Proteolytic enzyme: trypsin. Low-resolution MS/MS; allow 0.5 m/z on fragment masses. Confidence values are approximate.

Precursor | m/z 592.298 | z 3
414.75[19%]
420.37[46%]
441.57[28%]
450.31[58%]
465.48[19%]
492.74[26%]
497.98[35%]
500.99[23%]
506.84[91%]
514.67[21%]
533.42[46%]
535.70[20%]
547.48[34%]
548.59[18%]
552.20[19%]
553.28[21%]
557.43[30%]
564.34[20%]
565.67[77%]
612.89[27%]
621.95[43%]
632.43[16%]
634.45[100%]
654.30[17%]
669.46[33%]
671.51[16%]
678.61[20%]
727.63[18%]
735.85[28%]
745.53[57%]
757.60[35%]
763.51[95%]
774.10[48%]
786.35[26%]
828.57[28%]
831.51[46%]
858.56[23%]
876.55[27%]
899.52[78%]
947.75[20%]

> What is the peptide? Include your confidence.
ERNDELAALETLDTGK
Certainty: confident, 99%

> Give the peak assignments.
b7++ (414.75); y4 (420.37); b8++ (450.31); y9-H2O++ (465.48); y10-H2O++ (500.99); b9++ (506.84); y5 (533.42); y11-H2O++ (557.43); b11-H2O++ (612.89); b11++ (621.95); y6 (634.45); b12++ (678.61); b13++ (735.85); y14++ (745.53); b6 (757.60); y7 (763.51); b14++ (786.35); b7 (828.57); y8-H2O (858.56); y8 (876.55); b8 (899.52); y9 (947.75)